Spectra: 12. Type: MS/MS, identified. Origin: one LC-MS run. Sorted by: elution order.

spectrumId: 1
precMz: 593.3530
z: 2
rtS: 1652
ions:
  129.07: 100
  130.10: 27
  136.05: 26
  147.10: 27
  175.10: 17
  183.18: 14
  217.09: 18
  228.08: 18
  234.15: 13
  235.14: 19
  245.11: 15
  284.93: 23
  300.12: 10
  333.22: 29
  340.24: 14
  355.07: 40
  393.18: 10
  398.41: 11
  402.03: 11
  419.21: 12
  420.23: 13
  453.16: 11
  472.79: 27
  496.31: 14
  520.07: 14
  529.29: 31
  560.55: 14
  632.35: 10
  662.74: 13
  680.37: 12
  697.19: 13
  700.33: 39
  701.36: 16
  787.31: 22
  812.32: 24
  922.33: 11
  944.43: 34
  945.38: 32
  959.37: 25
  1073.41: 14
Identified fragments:
147.10 → y1
234.15 → y2
333.22 → y3
700.33 → y7
944.43 → y9
472.79 → y9++
529.29 → y10++
129.07 → y1-H2O
217.09 → y2-NH3
701.36 → y7 M+1
Putative peptide: KLPFPAQAVSK, secure, 99%
Elemental formula: C56H92N14O14; Observed mass: 1184.691 Da

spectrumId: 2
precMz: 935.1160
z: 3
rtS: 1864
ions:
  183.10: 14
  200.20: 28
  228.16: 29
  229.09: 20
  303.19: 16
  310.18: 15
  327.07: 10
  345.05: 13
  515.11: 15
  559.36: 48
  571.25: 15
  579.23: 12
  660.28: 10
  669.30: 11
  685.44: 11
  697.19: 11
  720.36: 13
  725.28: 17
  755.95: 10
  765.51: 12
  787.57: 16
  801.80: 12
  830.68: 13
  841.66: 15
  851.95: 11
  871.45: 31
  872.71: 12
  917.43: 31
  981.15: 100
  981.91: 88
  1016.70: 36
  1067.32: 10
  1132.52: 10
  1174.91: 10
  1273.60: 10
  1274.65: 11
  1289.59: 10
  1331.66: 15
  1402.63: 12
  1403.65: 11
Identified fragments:
559.36 → y5
345.05 → y6++
787.57 → y7
1273.60 → y11
981.15 → y18++
1016.70 → y19++
1067.32 → y20++
1174.91 → y22++
228.16 → b2
327.07 → b3
310.18 → b3-NH3
871.45 → b17-H2O++
200.20 → a2
Putative peptide: QVVESQTAPPAGEHVNDQEVEPSVEK, probable, 90%
Elemental formula: C118H187N33O46; Observed mass: 2802.326 Da

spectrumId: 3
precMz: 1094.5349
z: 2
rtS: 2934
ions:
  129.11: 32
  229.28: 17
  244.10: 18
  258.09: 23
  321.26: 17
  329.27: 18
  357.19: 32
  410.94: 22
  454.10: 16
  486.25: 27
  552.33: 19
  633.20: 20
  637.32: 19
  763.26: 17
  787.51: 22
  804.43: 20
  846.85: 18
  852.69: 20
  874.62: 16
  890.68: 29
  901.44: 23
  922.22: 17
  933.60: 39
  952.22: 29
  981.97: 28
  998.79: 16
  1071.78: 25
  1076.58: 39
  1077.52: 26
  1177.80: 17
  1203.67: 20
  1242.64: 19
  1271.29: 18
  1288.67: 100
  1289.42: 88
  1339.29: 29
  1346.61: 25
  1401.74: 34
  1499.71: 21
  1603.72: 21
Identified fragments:
633.20 → y5
1076.58 → y9
1288.67 → y11
1401.74 → y12
1603.72 → y14
258.09 → b3
357.19 → b4
486.25 → b5
787.51 → b8
129.11 → y1-H2O
1499.71 → y13-NH3
329.27 → a4
1077.52 → y9 M+1
Putative peptide: SLGVEVSDLPDTNVEEDNKK, probable, 90%
Elemental formula: C91H150N24O38; Observed mass: 2187.055 Da

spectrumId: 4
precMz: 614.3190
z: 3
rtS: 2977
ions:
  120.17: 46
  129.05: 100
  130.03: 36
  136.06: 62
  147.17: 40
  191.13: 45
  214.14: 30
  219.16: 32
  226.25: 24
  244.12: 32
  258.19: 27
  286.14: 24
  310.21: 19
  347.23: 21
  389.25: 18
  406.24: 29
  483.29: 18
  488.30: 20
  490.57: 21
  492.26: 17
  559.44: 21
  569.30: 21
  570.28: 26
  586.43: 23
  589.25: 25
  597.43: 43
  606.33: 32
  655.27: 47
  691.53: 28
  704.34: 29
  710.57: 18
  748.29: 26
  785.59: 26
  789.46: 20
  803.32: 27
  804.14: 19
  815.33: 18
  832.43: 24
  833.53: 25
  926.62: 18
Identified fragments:
147.17 → y1
589.25 → y5
704.34 → y6
832.43 → y7
597.43 → y10++
691.53 → y12++
748.29 → y13++
219.16 → b2
347.23 → b3
569.30 → b10++
129.05 → y1-H2O
258.19 → y2-NH3
815.33 → y7-NH3
191.13 → a2
120.17 → F immonium
Putative peptide: AFQISTDFVQDSKVQK, secure, 99%
Elemental formula: C82H129N21O27; Observed mass: 1839.935 Da

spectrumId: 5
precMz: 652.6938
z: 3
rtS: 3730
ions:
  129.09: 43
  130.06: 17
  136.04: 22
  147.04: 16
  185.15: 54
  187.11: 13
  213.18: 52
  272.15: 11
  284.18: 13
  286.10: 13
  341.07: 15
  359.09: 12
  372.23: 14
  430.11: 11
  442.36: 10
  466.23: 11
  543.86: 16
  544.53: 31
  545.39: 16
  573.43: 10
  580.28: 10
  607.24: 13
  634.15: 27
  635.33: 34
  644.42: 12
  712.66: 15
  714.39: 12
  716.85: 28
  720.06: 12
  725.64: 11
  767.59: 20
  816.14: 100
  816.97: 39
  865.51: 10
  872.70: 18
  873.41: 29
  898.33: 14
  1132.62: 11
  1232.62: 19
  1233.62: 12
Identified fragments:
147.04 → y1
873.41 → y7
1232.62 → y10
716.85 → y12++
767.59 → y13++
816.14 → y14++
872.70 → y15++
213.18 → b2
129.09 → y1-H2O
286.10 → y2-NH3
185.15 → a2
544.53 → y14+++ or y4
1233.62 → y10 M+1
Putative peptide: VLLPTSLTEEEEALQRK, secure, 99%
Elemental formula: C85H146N22O30; Observed mass: 1955.060 Da

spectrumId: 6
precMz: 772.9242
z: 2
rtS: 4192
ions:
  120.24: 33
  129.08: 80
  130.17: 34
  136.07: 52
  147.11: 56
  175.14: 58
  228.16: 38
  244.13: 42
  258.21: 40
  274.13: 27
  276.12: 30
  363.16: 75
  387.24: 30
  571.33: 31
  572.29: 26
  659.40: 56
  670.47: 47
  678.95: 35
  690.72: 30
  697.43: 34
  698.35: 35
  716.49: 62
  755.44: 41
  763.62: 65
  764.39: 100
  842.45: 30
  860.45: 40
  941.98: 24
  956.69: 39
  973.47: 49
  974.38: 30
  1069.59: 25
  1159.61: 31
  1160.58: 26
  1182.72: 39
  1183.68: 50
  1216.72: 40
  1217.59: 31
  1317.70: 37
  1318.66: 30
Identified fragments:
147.11 → y1
276.12 → y2
363.16 → y3
860.45 → y7
973.47 → y8
1159.61 → y9
1216.72 → y10
1317.70 → y11
659.40 → y11++
716.49 → y12++
228.16 → b2
1069.59 → b9
1182.72 → b10
129.08 → y1-H2O
842.45 → y7-H2O
763.62 → precursor-H2O++
974.38 → y8 M+1
1160.58 → y9 M+1
1217.59 → y10 M+1
1318.66 → y11 M+1
Putative peptide: INTGWLDRLISEK, secure, 99%
Elemental formula: C69H113N19O21; Observed mass: 1543.834 Da

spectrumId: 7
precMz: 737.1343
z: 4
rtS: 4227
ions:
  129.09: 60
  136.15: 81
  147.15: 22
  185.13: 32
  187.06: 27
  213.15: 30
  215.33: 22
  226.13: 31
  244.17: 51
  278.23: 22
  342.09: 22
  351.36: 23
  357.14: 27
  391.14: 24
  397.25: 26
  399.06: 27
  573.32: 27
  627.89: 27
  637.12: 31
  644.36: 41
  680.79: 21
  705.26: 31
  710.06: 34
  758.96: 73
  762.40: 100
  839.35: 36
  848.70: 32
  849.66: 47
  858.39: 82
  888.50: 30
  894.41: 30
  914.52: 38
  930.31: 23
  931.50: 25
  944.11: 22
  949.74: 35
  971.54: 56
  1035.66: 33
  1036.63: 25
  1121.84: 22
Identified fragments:
147.15 → y1
244.17 → y2
762.40 → y6
949.74 → y24+++
758.96 → b13++
914.52 → b16++
971.54 → b17++
226.13 → y2-H2O
129.09 → a2 or y1-H2O
187.06 → b4++ or y3++
136.15 → Y immonium
Putative peptide: VGESTFHTDRWVTPTLNELYNLKPK, probable, 90%
Elemental formula: C134H205N35O40; Observed mass: 2944.508 Da

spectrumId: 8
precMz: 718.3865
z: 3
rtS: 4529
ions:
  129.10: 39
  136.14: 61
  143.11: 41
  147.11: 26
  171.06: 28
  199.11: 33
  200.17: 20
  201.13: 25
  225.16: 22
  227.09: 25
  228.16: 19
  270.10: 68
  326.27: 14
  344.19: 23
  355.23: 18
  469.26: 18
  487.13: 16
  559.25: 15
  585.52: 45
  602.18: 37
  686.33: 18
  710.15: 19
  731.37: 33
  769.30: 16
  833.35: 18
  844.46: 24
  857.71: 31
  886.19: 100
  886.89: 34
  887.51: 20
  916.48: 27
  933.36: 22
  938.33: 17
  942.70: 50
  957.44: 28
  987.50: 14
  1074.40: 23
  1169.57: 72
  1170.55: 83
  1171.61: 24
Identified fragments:
147.11 → y1
602.18 → y5
731.37 → y6
844.46 → y7
957.44 → y8
1169.57 → y10
585.52 → y10++
857.71 → y16++
886.19 → y17++
942.70 → y18++
270.10 → b3
355.23 → a4
469.26 → a6
129.10 → a2 or y1-H2O
Putative peptide: VGIIGGSGLDDPDILEGRLEK, probable, 90%
Elemental formula: C93H157N25O33; Observed mass: 2152.138 Da

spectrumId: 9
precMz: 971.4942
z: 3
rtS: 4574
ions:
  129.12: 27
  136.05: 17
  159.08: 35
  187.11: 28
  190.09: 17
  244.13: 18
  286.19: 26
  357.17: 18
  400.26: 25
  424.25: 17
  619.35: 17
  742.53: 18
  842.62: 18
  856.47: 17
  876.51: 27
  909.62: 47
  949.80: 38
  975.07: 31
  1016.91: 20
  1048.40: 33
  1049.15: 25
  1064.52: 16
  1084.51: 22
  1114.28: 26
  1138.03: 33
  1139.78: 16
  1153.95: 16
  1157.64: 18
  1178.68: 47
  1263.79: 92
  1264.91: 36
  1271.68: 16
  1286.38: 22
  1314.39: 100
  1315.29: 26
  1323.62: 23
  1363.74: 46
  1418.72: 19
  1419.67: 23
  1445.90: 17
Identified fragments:
742.53 → y7
842.62 → y16++
975.07 → y18++
1048.40 → y19++
1114.28 → y20++
1178.68 → y21++
1314.39 → y24++
876.51 → y24+++
1363.74 → y25++
909.62 → y25+++
187.11 → b2
286.19 → b3
1323.62 → y13-H2O
159.08 → a2
1263.79 → y23++ or b24++
Putative peptide: SVVTGIEMFHQNLDRAEAGDNLGALVR, probable, 90%
Elemental formula: C124H202N38O41S; Observed mass: 2911.461 Da

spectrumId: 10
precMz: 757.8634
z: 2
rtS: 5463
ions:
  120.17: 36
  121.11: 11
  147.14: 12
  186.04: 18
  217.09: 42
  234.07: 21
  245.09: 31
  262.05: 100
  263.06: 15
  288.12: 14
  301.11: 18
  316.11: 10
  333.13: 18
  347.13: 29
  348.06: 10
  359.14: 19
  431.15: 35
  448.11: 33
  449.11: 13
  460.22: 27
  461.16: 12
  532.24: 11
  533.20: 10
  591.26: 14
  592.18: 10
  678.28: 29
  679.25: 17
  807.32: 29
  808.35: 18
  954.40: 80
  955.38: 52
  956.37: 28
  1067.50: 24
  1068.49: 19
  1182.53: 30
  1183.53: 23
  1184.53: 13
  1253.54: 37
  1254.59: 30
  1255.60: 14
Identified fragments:
147.14 → y1
347.13 → y3
460.22 → y4
591.26 → y5
678.28 → y6
807.32 → y7
954.40 → y8
1067.50 → y9
1182.53 → y10
1253.54 → y11
262.05 → b2
333.13 → b3
448.11 → b4
245.09 → b2-NH3
316.11 → b3-NH3
431.15 → b4-NH3
234.07 → a2
449.11 → b4 M+1
679.25 → y6 M+1
808.35 → y7 M+1
955.38 → y8 M+1
1068.49 → y9 M+1
1183.53 → y10 M+1
1254.59 → y11 M+1
Putative peptide: FNADIFESMLAEK, secure, 99%
Elemental formula: C68H103N15O22S; Observed mass: 1513.712 Da

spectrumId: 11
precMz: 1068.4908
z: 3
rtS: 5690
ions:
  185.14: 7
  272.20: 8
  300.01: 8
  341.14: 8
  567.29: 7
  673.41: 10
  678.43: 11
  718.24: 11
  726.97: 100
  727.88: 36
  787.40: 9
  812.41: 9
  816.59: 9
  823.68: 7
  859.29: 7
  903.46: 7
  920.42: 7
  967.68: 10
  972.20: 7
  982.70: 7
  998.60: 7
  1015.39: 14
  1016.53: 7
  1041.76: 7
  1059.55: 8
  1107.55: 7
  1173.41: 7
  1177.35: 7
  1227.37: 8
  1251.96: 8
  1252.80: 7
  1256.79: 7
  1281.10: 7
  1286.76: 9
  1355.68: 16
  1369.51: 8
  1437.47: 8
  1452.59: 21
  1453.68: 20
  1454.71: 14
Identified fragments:
272.20 → y2
673.41 → y6
787.40 → y7
1015.39 → y9
1355.68 → y12
678.43 → y12++
1452.59 → y13
726.97 → y13++
920.42 → b8
1437.47 → b13
341.14 → y3-H2O
998.60 → y9-NH3
300.01 → b3-NH3
903.46 → b8-NH3
1016.53 → y9 M+1
1453.68 → y13 M+1
Putative peptide: DNSDFDLLTVSETANEPPQDEVNSLNSPR, probable, 90%
Elemental formula: C133H207N37O55; Observed mass: 3202.451 Da

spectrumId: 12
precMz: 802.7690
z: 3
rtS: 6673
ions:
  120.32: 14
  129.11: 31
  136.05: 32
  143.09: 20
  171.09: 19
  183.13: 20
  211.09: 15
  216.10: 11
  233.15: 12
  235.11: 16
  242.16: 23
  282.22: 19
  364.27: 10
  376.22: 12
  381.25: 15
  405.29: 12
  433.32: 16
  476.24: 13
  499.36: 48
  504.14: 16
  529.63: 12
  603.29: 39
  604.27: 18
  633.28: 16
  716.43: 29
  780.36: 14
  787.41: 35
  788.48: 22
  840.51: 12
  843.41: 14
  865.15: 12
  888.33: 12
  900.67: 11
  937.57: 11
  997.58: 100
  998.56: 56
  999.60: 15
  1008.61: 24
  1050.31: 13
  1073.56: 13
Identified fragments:
433.32 → y4
603.29 → y6
716.43 → y7
787.41 → y8
900.67 → y9
997.58 → y10
499.36 → y10++
171.09 → b2
242.16 → b3
405.29 → b4
504.14 → b5
633.28 → b6
780.36 → b7
1008.61 → b9
129.11 → y1-H2O
143.09 → a2
476.24 → a5
136.05 → Y immonium
604.27 → y6 M+1
788.48 → y8 M+1
998.56 → y10 M+1
Putative peptide: GIAYVEFLDQSSVPLAIGLTGQK, secure, 99%
Elemental formula: C110H176N26O34; Observed mass: 2405.285 Da

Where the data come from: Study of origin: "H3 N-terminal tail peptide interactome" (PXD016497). The analysed material came from Xenopus laevis. Sample conditions: material: egg extract; extract: biotinylated H3.3 N-terminal tail peptide pull-down, streptavidin beads. Peptides were produced with trypsin as the protease. Run on Orbitrap Fusion, fragmented with HCD. Fragment m/z values are accurate only to about 0.5.